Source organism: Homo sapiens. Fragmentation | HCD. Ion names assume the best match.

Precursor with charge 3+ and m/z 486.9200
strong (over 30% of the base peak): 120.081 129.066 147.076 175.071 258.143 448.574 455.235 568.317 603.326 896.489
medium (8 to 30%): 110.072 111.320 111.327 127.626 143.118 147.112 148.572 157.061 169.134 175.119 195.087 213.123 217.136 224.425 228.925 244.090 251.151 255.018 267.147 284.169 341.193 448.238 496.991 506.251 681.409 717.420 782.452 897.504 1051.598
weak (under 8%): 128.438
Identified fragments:
110.072 → Imm-H
147.076 → a2
147.112 → y1
157.061 → b2-H2O
175.071 → b2
195.087 → GH internal
244.090 → b3-H2O
258.143 → SGL internal
267.147 → y2-NH3
284.169 → y2
341.193 → y3
455.235 → y4
568.317 → y5
681.409 → y6
782.452 → y7
896.489 → y8
Possible peptides:
- SSSGLMNTLLNGHK, probability 90%
Mass error: +5.8 ppm | Explained intensity: 50% | From protein: SWI/SNF-related matrix-associated actin-dependent regulator of chromatin subfamily E member 1-related (HMG20B, Q9P0W2) | Residues: 160-173 | Organism: Homo sapiens | Neutral mass: 1457.738 Da | Order not fixed by the main ion series: S3-M6